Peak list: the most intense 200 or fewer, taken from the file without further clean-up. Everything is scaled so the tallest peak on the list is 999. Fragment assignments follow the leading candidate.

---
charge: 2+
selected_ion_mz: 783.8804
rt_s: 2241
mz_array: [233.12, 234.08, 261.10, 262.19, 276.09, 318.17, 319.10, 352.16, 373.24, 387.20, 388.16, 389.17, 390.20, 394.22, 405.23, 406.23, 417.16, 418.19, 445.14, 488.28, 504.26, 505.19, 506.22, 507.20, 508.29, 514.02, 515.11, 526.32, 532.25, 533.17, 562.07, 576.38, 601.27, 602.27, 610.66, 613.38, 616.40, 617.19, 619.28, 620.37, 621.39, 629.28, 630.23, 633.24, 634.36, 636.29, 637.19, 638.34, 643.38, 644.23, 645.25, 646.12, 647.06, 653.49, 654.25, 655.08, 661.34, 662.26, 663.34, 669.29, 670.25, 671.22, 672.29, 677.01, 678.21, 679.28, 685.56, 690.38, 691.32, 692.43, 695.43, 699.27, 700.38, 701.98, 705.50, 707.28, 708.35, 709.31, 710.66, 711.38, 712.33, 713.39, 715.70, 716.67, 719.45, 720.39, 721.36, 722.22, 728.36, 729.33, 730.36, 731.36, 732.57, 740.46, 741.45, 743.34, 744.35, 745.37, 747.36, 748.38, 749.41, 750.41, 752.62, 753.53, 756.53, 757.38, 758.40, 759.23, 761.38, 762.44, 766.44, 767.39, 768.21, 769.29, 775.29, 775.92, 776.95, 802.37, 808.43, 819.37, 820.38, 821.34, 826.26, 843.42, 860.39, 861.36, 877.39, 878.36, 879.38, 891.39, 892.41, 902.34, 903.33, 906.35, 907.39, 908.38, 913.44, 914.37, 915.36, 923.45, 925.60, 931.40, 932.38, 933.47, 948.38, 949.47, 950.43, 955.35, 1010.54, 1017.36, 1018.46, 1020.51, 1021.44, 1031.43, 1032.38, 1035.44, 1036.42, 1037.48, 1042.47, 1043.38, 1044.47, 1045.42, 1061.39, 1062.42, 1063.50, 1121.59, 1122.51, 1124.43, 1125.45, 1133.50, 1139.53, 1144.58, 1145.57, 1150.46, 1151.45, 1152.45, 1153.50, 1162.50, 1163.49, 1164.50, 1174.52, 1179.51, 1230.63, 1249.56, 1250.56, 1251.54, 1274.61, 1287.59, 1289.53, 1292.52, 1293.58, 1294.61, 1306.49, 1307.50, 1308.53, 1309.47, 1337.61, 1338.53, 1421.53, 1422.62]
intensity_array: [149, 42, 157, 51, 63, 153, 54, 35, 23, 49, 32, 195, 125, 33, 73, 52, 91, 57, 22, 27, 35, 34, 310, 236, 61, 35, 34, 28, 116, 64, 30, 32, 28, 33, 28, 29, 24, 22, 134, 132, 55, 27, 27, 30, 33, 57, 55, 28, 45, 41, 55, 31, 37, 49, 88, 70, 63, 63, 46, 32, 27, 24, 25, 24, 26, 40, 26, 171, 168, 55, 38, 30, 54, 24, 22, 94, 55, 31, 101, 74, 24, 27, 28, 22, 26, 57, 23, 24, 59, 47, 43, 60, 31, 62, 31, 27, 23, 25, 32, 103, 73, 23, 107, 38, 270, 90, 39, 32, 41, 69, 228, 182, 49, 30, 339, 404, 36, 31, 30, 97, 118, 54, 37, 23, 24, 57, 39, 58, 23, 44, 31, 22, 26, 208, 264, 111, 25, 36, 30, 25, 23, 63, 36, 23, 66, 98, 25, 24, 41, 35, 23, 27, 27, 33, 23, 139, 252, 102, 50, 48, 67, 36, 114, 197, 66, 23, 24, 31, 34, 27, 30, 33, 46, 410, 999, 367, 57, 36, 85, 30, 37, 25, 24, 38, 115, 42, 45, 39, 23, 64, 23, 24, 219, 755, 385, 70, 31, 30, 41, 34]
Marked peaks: 276.09 (y2+ +EK); 405.23 (y3+ +E); 506.22 (y4+ +T); 619.28 (y5+ +L); 690.38 (y6+ +A); 819.37 (y7+ +E); 906.35 (y8+ +S); 1035.44 (y9+ +E); 1150.46 (y10+ +D); 1249.56 (y11+ +V); 1306.49 (y12+ +G); 654.25 (y12++); 261.10 (b2+ +FL); 318.17 (b3+ +G); 417.16 (b4+ +V); 532.25 (b5+ +D); 661.34 (b6+ +E); 748.38 (b7+ +S); 877.39 (b8+ +E); 948.38 (b9+ +A); 1061.39 (b10+ +L); 1162.50 (b11+ +T); 601.27 (y5-H2O+); 602.27 (y5-NH3+); 672.29 (y6-H2O+); 802.37 (y7-NH3+); 233.12 (a2+); 389.17 (a4+); 504.26 (a5+); 633.24 (a6+); 775.29 (parent-H2O++)
Putative IDs:
1) FLGVDESEALTEEK | 99%
Calculated monoisotopic mass: 1565.7461 Da | Precursor mass error: +0.1 ppm | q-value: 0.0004 | Residues whose order the peaks leave open: F1-L2, E13-K14

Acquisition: Experimental condition: run type: standard; material: synthetic tryptic peptide pool. Setup: Orbitrap Fusion ETD, CID. Low-resolution MS/MS; allow 0.5 m/z on fragment masses. Sample: chemically synthesised peptides.